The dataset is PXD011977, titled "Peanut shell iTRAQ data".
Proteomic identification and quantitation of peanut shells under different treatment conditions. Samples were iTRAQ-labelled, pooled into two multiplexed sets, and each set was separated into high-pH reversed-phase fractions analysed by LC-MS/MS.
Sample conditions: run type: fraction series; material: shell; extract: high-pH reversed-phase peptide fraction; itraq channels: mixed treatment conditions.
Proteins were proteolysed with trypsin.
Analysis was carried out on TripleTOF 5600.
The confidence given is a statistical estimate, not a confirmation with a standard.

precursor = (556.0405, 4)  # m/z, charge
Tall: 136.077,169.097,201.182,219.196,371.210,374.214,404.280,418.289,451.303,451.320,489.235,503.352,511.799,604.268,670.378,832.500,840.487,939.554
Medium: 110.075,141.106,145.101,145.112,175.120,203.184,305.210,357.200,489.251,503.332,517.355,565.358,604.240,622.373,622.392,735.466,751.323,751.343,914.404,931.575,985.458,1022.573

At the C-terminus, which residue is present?
Arginine, i.e. R.

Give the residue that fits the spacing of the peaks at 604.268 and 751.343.
The distance between the peaks is 147.075, which fits the residue mass of phenylalanine (F), 147.068.

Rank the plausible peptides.
(+304.21)-IHDAVVTVPAYFN(+0.98)DAQR (confidence 0.99)

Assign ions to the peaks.
175.12 = y1+ +R; 374.21 = y3+ +AQ; 489.24 = y4+ +D; 604.27 = y5+ +N(+0.98); 751.34 = y6+ +F; 914.40 = y7+ +Y; 418.29 = b1+ +(+304.21)-I; 670.38 = b3+ +HD; 371.21 = b4++ +A; 840.49 = b5+ +V; 939.55 = b6+ +V; 511.80 = b7-H2O++; 169.10 = internal PA; 136.08 = Y immonium; 305.21 = cleaved tag

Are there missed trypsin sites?
There are none.